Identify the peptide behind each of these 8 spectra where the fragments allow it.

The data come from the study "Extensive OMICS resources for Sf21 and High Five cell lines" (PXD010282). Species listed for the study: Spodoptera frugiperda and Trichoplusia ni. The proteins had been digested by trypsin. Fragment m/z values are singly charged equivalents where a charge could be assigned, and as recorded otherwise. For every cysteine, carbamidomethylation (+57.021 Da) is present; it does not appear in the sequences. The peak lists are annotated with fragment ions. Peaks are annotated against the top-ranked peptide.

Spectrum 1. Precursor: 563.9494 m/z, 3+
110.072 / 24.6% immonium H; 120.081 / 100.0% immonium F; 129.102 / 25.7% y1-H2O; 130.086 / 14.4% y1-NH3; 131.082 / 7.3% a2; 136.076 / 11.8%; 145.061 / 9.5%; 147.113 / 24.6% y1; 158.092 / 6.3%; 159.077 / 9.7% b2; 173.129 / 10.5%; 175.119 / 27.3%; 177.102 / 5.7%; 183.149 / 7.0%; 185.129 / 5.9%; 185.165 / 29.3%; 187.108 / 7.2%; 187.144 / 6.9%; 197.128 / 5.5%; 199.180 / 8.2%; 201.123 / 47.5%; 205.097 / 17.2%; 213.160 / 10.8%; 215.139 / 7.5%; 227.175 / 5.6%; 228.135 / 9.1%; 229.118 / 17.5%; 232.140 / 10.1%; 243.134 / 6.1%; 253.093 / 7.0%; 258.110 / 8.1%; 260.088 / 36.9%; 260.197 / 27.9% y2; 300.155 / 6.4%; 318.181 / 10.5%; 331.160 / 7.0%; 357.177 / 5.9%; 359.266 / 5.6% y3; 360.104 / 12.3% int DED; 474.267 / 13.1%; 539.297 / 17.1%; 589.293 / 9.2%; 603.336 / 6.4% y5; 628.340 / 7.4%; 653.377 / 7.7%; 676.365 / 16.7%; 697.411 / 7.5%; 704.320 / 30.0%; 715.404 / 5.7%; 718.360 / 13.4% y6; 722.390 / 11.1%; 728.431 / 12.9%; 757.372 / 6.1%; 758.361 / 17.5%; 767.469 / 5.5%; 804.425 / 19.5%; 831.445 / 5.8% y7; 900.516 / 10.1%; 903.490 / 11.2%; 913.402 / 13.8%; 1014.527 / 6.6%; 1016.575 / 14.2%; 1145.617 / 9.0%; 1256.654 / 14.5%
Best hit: TGVDHTFTLDEDVLK
Probability correct: 0.99
PTMs: none; Mass error: +0.4 ppm; Matched intensity: 31%; Bonds covered: 7 of 14; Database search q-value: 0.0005; Protein match: Atlastin isoform X1 (LOC118275451, A0A9R0DDF6); Location: 68-82; Termini: one end was not made by the enzyme

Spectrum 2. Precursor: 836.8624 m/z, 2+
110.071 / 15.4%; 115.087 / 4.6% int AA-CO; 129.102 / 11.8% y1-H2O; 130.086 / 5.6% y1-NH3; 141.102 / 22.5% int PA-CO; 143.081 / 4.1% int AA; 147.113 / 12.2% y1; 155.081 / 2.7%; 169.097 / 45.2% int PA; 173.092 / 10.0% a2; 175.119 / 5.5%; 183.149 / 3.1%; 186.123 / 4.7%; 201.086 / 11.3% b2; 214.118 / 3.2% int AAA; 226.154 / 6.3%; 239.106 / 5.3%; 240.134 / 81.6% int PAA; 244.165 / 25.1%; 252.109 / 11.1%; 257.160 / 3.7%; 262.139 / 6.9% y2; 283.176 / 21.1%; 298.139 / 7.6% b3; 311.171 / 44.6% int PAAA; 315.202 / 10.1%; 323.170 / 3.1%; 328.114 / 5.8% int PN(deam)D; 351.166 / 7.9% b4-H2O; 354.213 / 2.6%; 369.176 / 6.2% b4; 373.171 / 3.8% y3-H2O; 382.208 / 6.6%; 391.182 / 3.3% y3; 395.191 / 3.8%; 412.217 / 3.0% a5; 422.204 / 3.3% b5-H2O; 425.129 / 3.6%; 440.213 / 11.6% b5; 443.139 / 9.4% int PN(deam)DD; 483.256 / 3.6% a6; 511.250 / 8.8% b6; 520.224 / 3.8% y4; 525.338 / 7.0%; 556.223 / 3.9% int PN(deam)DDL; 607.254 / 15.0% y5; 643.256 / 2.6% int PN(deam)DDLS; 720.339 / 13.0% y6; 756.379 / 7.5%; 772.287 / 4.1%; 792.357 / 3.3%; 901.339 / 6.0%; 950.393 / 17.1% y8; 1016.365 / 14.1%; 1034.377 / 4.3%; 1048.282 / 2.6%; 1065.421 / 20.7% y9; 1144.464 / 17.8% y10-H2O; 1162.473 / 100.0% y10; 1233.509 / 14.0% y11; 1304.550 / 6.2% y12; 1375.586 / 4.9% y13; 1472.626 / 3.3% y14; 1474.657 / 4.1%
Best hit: AEPAAAPN(deam)DDLSEEDK
Probability correct: 0.99
PTMs: deamidation on N8; Mass error: -0.5 ppm; Matched intensity: 75%; Bonds covered: 13 of 15; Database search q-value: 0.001; Protein match: 26S proteasome non-ATPase regulatory subunit 2 (LOC118269022, A0A2H1VIA1); Location: 15-30

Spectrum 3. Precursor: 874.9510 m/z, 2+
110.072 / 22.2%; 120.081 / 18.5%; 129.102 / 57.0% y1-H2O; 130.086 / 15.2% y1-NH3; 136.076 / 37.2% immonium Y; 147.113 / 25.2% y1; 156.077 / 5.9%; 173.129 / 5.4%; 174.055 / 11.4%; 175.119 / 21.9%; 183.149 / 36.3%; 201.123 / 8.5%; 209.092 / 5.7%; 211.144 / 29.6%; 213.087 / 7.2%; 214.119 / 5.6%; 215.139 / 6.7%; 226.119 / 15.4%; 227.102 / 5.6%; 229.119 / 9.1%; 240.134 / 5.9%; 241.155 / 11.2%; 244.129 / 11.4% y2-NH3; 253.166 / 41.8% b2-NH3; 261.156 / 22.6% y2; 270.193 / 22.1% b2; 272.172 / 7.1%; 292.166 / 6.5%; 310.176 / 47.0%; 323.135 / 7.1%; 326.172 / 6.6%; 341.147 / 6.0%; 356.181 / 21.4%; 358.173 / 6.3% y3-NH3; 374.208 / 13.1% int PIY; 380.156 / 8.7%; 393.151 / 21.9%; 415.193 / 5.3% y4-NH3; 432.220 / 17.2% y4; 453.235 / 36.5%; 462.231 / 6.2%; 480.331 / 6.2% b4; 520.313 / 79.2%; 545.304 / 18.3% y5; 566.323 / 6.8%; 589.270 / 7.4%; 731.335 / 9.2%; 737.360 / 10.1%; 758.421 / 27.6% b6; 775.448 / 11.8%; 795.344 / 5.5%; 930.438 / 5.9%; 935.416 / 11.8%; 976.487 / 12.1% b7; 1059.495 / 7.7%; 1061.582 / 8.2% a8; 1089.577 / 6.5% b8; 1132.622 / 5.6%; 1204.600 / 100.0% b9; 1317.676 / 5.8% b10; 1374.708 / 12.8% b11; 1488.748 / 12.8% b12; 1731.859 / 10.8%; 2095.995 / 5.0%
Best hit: LRPIYDW(diox)LDIGNNK
Probability correct: 0.90
PTMs: dioxidation on W7; Mass error: -1.1 ppm; Matched intensity: 45%; Bonds covered: 10 of 13; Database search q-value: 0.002

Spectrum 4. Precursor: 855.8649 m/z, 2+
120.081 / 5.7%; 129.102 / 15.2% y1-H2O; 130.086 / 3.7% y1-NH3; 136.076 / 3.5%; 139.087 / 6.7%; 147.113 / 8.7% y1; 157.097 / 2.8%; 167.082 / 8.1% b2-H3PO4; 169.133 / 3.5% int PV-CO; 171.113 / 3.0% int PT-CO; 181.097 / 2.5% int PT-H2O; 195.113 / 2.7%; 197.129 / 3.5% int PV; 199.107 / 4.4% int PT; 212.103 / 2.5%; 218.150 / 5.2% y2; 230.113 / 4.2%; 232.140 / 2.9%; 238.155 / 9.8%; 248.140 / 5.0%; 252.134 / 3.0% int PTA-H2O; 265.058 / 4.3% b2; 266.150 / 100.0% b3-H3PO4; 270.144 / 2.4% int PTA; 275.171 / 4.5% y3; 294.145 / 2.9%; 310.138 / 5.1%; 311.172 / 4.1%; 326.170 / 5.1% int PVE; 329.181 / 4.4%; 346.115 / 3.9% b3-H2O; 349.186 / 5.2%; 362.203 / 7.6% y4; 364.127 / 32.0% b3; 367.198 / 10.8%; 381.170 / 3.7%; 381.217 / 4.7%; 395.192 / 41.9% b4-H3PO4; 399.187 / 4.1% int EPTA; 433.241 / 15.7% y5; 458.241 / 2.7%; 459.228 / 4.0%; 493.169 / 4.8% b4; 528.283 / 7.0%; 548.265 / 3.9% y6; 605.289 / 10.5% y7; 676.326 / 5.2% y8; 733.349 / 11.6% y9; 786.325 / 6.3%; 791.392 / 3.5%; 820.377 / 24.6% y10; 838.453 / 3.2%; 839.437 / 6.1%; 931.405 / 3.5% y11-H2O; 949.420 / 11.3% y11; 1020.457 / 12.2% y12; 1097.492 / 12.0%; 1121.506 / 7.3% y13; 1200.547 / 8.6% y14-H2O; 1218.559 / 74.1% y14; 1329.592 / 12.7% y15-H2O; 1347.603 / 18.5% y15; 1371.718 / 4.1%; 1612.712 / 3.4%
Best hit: S(ph)PVEPTAESGAGDASGAK
Probability correct: 0.98
PTMs: phosphorylation on S1; Mass error: +0.4 ppm; Matched intensity: 78%; Bonds covered: 16 of 17; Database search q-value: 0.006

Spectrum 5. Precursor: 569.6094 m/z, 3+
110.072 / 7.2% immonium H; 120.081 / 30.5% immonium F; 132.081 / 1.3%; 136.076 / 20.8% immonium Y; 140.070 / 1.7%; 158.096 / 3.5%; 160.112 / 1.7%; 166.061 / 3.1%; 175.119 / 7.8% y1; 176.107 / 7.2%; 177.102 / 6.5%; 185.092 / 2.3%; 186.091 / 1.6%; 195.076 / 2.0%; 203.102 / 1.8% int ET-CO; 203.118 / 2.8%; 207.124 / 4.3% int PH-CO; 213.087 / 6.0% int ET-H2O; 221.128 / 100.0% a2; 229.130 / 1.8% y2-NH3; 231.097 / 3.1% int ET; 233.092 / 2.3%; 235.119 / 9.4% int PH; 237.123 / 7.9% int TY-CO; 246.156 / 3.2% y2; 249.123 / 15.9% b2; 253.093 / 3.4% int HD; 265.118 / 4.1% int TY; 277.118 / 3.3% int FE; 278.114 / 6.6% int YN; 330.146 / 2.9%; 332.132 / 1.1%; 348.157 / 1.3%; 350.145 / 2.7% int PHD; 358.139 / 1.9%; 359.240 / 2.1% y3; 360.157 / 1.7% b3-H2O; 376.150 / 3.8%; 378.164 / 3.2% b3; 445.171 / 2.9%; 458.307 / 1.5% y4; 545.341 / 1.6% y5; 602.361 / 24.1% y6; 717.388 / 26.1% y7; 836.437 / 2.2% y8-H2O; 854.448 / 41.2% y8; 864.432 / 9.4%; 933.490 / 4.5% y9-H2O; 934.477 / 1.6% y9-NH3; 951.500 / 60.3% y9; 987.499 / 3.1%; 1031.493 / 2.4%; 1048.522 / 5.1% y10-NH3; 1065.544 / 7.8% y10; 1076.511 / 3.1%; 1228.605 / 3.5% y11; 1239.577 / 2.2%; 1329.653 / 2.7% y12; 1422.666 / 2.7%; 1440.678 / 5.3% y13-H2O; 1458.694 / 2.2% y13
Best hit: TFETYNPHDGSVIAR
Probability correct: 0.75

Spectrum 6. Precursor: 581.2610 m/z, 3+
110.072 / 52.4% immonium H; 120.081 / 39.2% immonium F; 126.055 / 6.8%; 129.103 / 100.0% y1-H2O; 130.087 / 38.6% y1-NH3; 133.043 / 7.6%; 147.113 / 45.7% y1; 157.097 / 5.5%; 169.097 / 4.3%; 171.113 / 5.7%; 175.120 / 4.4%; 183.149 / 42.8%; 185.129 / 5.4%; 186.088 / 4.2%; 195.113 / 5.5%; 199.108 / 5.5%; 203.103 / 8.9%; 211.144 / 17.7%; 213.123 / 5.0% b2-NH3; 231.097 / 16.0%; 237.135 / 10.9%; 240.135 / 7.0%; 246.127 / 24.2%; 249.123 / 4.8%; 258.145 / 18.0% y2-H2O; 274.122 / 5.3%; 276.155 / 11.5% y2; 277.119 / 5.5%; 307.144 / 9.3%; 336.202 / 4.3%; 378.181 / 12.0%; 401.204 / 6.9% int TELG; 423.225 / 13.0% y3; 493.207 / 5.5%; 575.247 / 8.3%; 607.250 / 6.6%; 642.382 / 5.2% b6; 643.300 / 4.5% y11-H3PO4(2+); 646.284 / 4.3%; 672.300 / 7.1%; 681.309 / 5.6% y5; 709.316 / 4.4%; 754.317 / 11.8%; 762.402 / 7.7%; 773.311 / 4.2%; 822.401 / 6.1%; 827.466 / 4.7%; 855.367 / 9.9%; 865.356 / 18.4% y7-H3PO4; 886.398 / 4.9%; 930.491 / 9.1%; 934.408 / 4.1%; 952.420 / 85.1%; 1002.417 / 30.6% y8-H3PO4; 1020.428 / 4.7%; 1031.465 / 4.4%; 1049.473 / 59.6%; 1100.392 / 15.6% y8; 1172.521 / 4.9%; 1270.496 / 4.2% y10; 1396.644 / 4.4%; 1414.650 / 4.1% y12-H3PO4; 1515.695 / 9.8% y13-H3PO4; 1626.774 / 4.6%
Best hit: KTELGIHS(ph)DEEFEK
Probability correct: 0.98
PTMs: phosphorylation on S8; Mass error: +0.2 ppm; Matched intensity: 47%; Bonds covered: 6 of 13; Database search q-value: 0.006

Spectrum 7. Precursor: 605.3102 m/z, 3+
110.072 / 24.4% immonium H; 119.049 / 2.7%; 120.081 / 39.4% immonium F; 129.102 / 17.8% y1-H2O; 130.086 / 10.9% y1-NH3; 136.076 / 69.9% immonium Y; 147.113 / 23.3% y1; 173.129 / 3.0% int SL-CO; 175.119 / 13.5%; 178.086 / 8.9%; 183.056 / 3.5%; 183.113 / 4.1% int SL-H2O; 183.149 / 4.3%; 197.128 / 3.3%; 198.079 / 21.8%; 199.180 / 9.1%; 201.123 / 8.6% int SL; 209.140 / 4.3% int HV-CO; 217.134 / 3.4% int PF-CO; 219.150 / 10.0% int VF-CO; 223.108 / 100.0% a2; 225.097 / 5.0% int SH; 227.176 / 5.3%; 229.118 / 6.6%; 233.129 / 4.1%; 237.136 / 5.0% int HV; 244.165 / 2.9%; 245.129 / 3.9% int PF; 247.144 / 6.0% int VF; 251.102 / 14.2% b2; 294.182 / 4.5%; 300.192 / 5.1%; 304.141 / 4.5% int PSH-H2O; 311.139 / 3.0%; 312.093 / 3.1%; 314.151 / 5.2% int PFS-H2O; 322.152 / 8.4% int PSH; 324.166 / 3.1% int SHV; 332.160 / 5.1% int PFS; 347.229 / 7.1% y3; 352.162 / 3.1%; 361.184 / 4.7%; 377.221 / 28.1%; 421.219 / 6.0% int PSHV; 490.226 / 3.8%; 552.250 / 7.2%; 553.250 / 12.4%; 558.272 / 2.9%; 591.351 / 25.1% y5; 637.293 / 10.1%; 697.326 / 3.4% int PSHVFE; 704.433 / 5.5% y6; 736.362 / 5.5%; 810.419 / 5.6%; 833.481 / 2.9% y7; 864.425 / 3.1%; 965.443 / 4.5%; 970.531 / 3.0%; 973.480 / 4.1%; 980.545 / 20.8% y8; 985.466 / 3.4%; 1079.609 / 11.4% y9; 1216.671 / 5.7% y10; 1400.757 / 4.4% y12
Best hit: SYYPSHVFELPFSLK
Probability correct: 0.99
PTMs: none; Mass error: +0.1 ppm; Matched intensity: 70%; Bonds covered: 10 of 14; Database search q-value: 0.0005; Termini: one end was not made by the enzyme

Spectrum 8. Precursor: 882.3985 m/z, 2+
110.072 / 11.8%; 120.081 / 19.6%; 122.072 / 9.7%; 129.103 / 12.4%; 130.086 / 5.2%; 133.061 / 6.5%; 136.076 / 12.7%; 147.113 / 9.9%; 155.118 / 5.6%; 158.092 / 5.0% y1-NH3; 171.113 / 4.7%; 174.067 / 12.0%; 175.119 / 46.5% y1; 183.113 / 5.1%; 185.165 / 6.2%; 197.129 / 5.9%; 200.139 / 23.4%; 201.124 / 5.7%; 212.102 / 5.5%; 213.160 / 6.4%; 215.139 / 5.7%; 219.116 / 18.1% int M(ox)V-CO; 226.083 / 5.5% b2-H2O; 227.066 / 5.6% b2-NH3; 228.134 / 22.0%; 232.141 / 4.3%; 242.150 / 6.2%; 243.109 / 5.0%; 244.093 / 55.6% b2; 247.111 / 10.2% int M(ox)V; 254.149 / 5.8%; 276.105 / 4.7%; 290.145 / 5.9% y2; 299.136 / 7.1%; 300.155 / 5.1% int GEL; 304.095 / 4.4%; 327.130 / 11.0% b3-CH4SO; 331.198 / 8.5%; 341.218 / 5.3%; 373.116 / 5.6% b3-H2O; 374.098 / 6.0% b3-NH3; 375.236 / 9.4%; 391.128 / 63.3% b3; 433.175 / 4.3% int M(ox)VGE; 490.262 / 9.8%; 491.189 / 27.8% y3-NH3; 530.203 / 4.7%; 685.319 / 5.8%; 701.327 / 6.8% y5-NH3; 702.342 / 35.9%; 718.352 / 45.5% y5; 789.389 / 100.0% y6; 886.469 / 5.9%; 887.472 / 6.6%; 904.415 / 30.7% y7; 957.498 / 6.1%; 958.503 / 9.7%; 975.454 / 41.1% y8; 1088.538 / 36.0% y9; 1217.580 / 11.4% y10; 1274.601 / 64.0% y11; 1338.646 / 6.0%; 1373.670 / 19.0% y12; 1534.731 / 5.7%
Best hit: DQM(ox)VGELADAPLW(diox)DR
Probability correct: 0.90
PTMs: oxidation on M3 and dioxidation on W13; Mass error: -0.4 ppm; Matched intensity: 64%; Bonds covered: 11 of 14; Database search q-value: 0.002